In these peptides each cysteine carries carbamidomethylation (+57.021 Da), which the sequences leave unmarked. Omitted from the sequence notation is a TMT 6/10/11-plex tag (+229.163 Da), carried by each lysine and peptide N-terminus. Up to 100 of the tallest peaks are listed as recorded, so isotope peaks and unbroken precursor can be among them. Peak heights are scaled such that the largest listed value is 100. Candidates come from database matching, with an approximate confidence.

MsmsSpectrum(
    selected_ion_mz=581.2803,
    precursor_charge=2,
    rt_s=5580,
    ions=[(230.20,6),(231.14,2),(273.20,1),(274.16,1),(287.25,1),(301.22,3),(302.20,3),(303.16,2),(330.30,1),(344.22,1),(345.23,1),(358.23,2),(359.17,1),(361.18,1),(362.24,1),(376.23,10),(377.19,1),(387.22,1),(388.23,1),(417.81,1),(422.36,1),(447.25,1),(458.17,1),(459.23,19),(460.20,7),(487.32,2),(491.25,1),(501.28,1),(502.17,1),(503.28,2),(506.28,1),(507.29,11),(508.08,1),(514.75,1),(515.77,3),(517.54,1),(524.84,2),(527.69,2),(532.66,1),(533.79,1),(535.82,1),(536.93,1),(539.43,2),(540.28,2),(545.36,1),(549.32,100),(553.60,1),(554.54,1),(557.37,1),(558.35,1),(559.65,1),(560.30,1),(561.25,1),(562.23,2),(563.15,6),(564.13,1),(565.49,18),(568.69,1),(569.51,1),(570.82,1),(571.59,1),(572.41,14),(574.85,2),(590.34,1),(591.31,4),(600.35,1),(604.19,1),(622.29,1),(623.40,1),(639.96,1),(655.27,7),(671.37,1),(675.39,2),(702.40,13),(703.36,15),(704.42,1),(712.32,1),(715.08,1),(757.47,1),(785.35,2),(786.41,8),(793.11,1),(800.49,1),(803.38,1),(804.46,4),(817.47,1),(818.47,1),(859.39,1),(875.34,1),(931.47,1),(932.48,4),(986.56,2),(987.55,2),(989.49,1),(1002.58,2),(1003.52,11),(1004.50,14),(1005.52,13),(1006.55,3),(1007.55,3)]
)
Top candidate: M(ox)YDGFQR [90%]
Mods: oxidation on M1; Theoretical neutral mass: 1160.5487 Da; Share of listed intensity explained: 9%; Backbone bonds with an ion: 3 of 6; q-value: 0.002; Organism: Rattus norvegicus; Measured neutral mass: 1160.546 Da; Order not shown by the fragments: G4-R7
Fragment matches: 507.29: y4+ | 540.28: b2+ | 572.41: precursor-H2O++ | 655.27: b3+ | 785.35: y6+

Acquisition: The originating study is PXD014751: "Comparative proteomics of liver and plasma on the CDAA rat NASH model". organism=Rattus norvegicus. Conditions of this sample: strain: Han Wistar (RjHan:WI); time: 12 weeks on diet; diet: CDAA and CSAA animals mixed in one TMT plex. Proteins were cut into peptides with trypsin. Instrument: Orbitrap Fusion Lumos, CID. The fragment scans are low resolution (about ±0.5 m/z).